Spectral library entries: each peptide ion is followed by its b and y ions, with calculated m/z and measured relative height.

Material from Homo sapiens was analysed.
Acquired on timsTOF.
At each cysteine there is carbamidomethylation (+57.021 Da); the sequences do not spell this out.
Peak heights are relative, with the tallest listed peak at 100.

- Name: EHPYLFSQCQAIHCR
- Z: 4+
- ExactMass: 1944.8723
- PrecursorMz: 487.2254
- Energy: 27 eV
MZ	RA [%]	label
267.109	100.00	b2
335.150	40.65	y2
364.162	63.23	b3
394.192	72.90	b6^2
472.209	61.91	y3
472.713	44.51	y7^2
527.225	46.46	b4
536.742	61.91	y8^2
580.258	73.54	y9^2
585.293	45.80	y4
640.309	65.19	b5
656.330	52.25	y5
710.335	71.63	y11^2
944.419	32.25	y7
$$$$

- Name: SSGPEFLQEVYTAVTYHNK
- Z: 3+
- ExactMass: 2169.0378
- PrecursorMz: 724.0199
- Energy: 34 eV
MZ	RA [%]	label
232.093	19.29	b3
261.156	25.71	y2
329.146	28.22	b4
381.201	28.22	y6^2
398.215	68.95	y3
416.719	16.43	y7^2
458.188	28.93	b5
467.243	25.37	y8^2
548.775	34.28	y9^2
561.278	20.00	y4
598.309	21.79	y10^2
605.257	40.72	b6
662.326	47.14	y5
662.830	46.78	y11^2
718.341	27.86	b7
726.859	63.57	y12^2
761.394	80.71	y6
783.402	53.91	y13^2
832.431	60.01	y7
846.399	15.71	b8
856.936	21.42	y14^2
921.457	23.22	y15^2
933.479	43.92	y8
969.983	100.00	y16^2
975.442	32.86	b9
998.494	34.64	y17^2
1012.473	18.21	b18^2
1042.010	30.71	y18^2
1074.510	23.57	b10
1096.542	23.93	y9
1195.611	16.78	y10
1237.573	15.71	b11
1324.653	15.71	y11
1565.796	13.22	y13
$$$$

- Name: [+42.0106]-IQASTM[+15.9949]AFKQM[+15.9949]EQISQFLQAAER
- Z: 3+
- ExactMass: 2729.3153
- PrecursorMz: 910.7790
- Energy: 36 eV
MZ	RA [%]	label
304.162	44.38	y2
375.199	27.22	y3
446.236	28.39	y4
574.294	77.54	y5
645.844	58.01	y11^2
687.378	43.19	y6
720.828	100.00	b12^2
784.858	46.14	b13^2
834.447	39.65	y7
841.400	18.93	b14^2
884.916	71.58	b15^2
908.418	64.50	b8
911.959	36.69	y15^2
948.945	45.56	b16^2
962.505	29.59	y8
1022.479	51.46	b17^2
1049.537	47.34	y9
1079.021	19.53	b18^2
1178.569	61.52	b20^2
1214.088	73.97	b21^2
1224.088	29.00	y21^2
1278.609	73.97	b22^2
1290.680	33.72	y11
$$$$

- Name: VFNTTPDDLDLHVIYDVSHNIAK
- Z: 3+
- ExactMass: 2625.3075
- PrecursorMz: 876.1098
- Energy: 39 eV
MZ	RA [%]	label
361.187	82.13	b3
445.277	34.38	y4
462.235	57.13	b4
563.282	31.69	b5
582.336	16.08	y5
669.368	64.75	y6
698.373	56.25	y12^2
754.915	35.28	y13^2
768.436	26.34	y7
812.428	34.38	y14^2
868.970	18.30	y15^2
883.463	34.38	y8
890.389	12.05	b8
926.484	64.31	y16^2
983.997	34.81	y17^2
1003.473	19.64	b9
1032.523	42.85	y18^2
1046.526	46.88	y9
1083.047	100.00	y19^2
1133.571	32.15	y20^2
1159.611	18.75	y10
1190.593	51.32	y21^2
1258.679	27.69	y11
1264.127	22.77	y22^2
$$$$